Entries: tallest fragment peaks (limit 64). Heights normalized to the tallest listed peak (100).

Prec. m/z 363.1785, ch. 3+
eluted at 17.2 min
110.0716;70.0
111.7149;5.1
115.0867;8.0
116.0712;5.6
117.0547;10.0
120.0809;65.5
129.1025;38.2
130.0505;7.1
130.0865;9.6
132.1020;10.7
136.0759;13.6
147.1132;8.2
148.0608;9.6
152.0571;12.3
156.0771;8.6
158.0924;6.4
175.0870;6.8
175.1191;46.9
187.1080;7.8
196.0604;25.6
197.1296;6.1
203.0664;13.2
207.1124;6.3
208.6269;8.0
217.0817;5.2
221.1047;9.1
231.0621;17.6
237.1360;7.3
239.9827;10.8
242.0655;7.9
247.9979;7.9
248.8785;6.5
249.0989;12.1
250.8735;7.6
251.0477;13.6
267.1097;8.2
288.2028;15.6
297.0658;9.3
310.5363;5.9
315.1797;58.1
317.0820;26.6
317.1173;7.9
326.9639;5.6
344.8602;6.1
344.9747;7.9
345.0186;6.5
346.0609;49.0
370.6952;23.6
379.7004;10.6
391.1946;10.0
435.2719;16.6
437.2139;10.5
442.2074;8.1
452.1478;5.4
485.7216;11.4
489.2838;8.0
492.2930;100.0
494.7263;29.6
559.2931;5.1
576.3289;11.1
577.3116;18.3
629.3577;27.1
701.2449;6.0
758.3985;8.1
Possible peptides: {"VDDEHGFIR": 0.99}
Elemental formula: C47H70N14O16
Theoretical neutral mass: 1086.5094 Da
Share of listed intensity explained: 54%
Cleavages seen: 8 of 8
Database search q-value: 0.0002
From protein: DNA mismatch repair proteins mutS family domain-containing protein (BJF96_g5857, A0A2J8DGG8)
Location: 9-17
Taxon: Verticillium dahliae
Order not fixed by the main ion series: none
Marked peaks: imm H 110.07 | imm F 120.08 | y1-NH3+ 158.09 | y1+ 175.12 | a2+ 187.11 | internal DD-CO 203.07 | internal DD 231.06 | internal EH-H2O 249.10 | internal EH 267.11 | y2+ 288.20 | y5++ 315.18 | y6-H2O++ 370.70 | y6++ 379.70 | y3+ 435.27 | y7++ 437.21 | y8-H2O++ 485.72 | y4+ 492.29 | y8++ 494.73 | y5+ 629.36 | y6+ 758.40

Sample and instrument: Digestion: trypsin. Run on Q Exactive, fragmented with HCD.